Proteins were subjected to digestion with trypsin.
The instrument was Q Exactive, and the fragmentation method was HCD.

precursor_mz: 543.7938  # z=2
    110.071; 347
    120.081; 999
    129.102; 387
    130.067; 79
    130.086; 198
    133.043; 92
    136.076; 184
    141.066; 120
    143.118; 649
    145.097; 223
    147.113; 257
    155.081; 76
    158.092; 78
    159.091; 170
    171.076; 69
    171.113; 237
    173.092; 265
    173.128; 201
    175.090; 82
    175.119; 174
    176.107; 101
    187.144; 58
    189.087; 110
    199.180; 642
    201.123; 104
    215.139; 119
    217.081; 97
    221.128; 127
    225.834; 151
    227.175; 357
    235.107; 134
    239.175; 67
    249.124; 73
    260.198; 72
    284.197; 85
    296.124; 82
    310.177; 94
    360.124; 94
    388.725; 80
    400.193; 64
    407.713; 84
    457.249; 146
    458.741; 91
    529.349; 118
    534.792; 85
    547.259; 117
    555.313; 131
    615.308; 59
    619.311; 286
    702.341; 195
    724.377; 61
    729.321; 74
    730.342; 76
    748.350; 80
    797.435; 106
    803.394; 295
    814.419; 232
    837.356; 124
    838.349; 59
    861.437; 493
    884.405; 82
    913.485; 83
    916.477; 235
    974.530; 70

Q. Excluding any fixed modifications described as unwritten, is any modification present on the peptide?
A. No, none to report.

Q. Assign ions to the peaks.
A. [(147.113, "y1 +K"), (310.177, "y2 +Y"), (457.249, "y3 +F"), (615.308, "y5 +TG"), (702.341, "y6 +S"), (803.394, "y7 +T"), (916.477, "y8 +L"), (458.741, "y8 2+"), (171.113, "b2 +GI"), (284.197, "b3 +L"), (129.102, "y1-H2O"), (130.086, "y1-NH3"), (555.313, "b6-H2O"), (143.118, "a2"), (534.792, "p-H2O 2+"), (120.081, "immonium F"), (136.076, "immonium Y")]

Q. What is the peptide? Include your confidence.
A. GILTSTGFYK - 99%

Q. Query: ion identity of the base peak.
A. The m/z 120.081 peak is immonium F, meaning the immonium ion of phenylalanine.

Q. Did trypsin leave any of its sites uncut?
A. No missed sites.